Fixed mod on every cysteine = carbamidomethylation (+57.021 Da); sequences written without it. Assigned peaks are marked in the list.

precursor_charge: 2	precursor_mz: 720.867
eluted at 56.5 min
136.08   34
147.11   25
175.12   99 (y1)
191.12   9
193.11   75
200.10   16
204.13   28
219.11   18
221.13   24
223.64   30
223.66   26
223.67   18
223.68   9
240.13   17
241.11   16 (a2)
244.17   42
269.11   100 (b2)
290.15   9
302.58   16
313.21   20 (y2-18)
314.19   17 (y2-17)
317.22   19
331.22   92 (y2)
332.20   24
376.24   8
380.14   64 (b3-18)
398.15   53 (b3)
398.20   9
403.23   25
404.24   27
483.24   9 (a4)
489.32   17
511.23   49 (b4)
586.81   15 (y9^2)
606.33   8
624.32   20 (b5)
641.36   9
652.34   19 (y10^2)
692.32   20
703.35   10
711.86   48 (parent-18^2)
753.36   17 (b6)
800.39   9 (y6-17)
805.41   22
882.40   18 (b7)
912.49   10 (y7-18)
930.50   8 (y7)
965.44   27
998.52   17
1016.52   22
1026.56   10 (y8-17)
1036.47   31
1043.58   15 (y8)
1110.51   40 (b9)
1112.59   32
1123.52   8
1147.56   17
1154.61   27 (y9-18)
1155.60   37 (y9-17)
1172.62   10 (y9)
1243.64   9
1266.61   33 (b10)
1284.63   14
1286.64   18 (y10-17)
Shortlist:
1. HMEIIEEIDRR (firm)
Modifications: none
Elemental formula: C60H101N19O20S
Monoisotopic mass: 1439.7191 Da
Bonds covered: 9 of 10
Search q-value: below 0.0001
Order not fixed by the main ion series: I8-D9

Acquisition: The sample derives from Cajanus cajan. Conditions of this sample: material: leaf. The proteins were cleaved with trypsin. Measurements were performed with Q Exactive HF as the instrument.